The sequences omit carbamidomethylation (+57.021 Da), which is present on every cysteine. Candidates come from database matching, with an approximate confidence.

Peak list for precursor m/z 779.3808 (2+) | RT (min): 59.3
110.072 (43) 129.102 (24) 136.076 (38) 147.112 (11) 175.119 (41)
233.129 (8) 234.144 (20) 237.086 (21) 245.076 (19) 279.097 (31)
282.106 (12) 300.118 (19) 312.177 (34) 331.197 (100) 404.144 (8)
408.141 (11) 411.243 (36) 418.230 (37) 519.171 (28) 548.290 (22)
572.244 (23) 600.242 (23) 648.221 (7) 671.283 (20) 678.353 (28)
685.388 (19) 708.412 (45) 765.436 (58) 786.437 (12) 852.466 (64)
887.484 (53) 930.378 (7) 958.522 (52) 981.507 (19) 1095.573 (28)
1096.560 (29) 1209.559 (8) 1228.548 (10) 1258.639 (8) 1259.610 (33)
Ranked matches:
#1 SDPYHATTGPLSPSK [99%]
Modifications: none; Molecular formula: C68H104N18O24; Monoisotopic mass: 1556.7471 Da; Explained intensity: 54%; Backbone bonds with an ion: 11 of 14; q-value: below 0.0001; Neutral mass: 1556.747 Da; Residues whose order the peaks leave open: S1-D2, G9-L11
What each peak is: y3+ at 331.197 | y9+ at 887.484 | y10+ at 958.522 | imm H at 110.072 | imm Y at 136.076 | y4+ at 418.230 | y13++ at 678.353 | y11+ at 1095.573 | y1-H2O+ at 129.102 | a5+ at 572.244 | b5+ at 600.242 | y11++ at 548.290 | y2+ at 234.144 | b6+ at 671.283 | y7+ at 685.388 | b3+ at 300.118 | y8+ at 786.437 | b3-H2O+ at 282.106 | y1+ at 147.112 | y12+ at 1258.639 | b12-H2O+ at 1209.559

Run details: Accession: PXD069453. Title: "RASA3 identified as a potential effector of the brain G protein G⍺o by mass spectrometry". The sample comes from Mus musculus. Sample details: material: whole brain lysate immunoprecipitate; treatment: control IgG IP; extract: gel plug in-gel tryptic digest. Protease: trypsin. Spectra from Q Exactive Plus.